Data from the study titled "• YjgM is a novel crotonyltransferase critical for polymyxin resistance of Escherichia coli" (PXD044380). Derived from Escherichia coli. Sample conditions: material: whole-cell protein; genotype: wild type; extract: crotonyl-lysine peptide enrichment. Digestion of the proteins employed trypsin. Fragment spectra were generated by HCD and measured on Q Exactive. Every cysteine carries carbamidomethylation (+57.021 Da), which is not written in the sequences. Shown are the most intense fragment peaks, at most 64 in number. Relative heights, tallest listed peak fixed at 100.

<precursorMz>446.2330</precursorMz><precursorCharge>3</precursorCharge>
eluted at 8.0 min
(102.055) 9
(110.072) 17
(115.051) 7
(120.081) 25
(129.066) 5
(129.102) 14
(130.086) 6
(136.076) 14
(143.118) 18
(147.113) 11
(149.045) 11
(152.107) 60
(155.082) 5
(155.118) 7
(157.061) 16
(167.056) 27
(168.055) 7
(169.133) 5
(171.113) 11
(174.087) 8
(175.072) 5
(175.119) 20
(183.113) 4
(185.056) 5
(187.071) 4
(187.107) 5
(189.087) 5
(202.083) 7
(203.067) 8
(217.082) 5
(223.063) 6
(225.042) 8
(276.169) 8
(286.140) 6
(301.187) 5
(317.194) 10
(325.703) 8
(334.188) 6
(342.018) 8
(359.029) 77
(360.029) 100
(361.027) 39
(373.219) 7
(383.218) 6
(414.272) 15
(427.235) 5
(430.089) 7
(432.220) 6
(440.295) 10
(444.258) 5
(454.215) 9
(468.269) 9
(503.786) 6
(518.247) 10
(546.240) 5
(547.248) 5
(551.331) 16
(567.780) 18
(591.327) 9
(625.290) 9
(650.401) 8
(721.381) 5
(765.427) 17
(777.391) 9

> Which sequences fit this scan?
NSEAGIDVHK(+68.03)AK
Estimated confidence: almost certain, 99%

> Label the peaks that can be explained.
y1+ 147.113
y3+ 414.272
y4+ 551.331
y4++ 276.169
y5+ 650.401
y5++ 325.703
y6+ 765.427
y6++ 383.218
y8++ 468.269
y9++ 503.786
b2+ 202.083
y1-H2O+ 129.102
y1-NH3+ 130.086
y5-NH3++ 317.194
b2-NH3+ 185.056
a2+ 174.087
E immonium 102.055
H immonium 110.072

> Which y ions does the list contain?
y1, y3, y4, y5, y6, y8 and y9.

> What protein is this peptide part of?
Antitoxin DinJ (dinJ, Q47150), residues 64 to 75.

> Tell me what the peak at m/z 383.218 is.
mz=383.218; ion=y6++; description=the last 6 residues (DVHKAK), charge 2+